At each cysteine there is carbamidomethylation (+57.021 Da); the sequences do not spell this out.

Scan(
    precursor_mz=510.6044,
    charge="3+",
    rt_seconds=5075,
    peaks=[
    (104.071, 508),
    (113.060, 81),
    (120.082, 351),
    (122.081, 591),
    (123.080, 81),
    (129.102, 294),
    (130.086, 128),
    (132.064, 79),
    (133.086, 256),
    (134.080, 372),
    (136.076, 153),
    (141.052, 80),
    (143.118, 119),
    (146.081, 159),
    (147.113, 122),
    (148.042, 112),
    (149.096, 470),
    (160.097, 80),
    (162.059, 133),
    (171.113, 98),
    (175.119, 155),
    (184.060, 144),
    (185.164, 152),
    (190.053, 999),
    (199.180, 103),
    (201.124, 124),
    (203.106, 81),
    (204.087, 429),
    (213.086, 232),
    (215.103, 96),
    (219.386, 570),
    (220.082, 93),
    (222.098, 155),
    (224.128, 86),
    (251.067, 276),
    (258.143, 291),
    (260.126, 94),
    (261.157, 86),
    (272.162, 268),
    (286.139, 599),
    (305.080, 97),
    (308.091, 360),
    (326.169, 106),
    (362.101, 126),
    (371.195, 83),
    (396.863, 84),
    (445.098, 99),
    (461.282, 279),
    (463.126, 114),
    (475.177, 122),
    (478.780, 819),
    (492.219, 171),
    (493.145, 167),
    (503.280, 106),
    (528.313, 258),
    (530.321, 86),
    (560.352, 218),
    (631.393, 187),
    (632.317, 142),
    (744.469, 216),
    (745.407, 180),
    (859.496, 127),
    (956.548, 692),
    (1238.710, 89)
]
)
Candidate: (ac)-M(ox)DGIVPDIAVGTKR (prob. 99%)
PTMs: acetylation on the N-terminus and oxidation on M1 | Formula: C65H112N18O22S | Calculated mass: 1528.7919 Da | Error: -0.4 ppm | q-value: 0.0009 | Taxon: Homo sapiens
Fragment ions:
175.119,y1
461.282,y4
560.352,y5
631.393,y6
744.469,y7
859.496,y8
956.548,y9
478.780,y9++
528.313,y10++
190.053,b1
305.080,b2
362.101,b3
475.177,b4
272.162,y5-NH3++
162.059,a1
258.143,int VGT
286.139,int DGI
326.169,int PDI

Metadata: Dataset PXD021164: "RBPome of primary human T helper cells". Sample species: Homo sapiens. Recorded for this sample: material: CD4+ T helper cells (TH0 culture); treatment: UV crosslinking; extract: oligo-dT RNA interactome capture eluate, RNase treated. The peptides come from proteins digested with trypsin. Peptides were fragmented with HCD and the spectra were recorded on Q Exactive HF.